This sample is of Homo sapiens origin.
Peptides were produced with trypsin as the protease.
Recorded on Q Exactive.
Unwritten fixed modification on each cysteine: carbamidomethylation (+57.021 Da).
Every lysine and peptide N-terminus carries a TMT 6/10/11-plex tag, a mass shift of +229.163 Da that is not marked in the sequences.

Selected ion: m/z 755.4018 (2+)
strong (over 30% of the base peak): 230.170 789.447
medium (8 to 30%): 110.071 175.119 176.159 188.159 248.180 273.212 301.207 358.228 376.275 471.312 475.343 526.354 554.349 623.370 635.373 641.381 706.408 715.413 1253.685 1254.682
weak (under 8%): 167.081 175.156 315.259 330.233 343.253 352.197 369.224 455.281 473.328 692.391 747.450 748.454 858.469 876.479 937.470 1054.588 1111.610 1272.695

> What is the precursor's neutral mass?
1508.789 Da; that is (m/z − 1.00728) times 2.

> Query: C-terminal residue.
That is lysine (K).

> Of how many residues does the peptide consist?
10 residues in total.

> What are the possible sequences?
AGPVS(+79.97)PGCVK
Est. probability: 99%

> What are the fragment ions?
230.170 -> whole tag, 273.212 -> a1, 301.207 -> b1, 330.233 -> a2, 358.228 -> b2, 376.275 -> y1, 455.281 -> b3, 475.343 -> y2, 526.354 -> a4, 554.349 -> b4, 623.370 -> b5-H3PO4, 635.373 -> y3, 692.391 -> y4, 706.408 -> precursor-H3PO4++, 789.447 -> y5, 858.469 -> y6-H3PO4, 937.470 -> b8-H3PO4, 1054.588 -> y8-H3PO4, 1111.610 -> y9-H3PO4

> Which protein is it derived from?
Protein mono-ADP-ribosyltransferase PARP10 (PARP10, Q53GL7), residues 427 to 436.

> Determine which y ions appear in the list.
y1, y2, y3, y4 and y5.

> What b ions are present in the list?
b1, b2, b3 and b4.

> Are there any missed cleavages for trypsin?
There are none.